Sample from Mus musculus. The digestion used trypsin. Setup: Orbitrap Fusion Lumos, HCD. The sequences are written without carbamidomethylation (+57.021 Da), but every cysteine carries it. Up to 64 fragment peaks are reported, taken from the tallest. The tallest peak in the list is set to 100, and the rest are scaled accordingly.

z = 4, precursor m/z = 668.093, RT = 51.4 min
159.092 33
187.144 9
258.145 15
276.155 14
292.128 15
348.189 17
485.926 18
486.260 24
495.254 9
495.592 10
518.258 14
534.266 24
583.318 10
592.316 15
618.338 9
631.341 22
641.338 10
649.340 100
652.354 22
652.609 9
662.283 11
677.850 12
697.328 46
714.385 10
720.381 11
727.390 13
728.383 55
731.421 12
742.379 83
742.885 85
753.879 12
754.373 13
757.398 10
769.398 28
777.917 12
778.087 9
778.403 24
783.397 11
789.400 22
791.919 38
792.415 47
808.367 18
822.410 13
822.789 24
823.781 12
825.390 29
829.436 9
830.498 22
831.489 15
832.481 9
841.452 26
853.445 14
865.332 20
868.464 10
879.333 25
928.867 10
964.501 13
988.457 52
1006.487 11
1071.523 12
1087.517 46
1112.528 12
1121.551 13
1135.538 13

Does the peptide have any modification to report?
No, nothing to report.

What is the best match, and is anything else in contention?
ARGPVHLVHSENWVVYQYWNSK - 99%

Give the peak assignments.
159.092  imm. W
292.128  internal YQ
348.189  y3
495.254  b13+++
495.592  b13+++ iso1
534.266  y4
583.318  b11-H2O++
592.316  b11++
618.338  b6
649.340  b12++
697.328  y5
731.421  b7
742.379  b13++
742.885  b13++ iso1
783.397  b14-NH3++
791.919  b14++
792.415  b14++ iso1
808.367  y12++
825.390  y6
830.498  b8
841.452  b15++
988.457  y7
1087.517  y8

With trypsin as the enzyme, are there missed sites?
Missed cleavages: 1; C-terminal to R2.

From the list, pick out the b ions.
b6, b7, b8, b11, b12, b13, b14 and b15.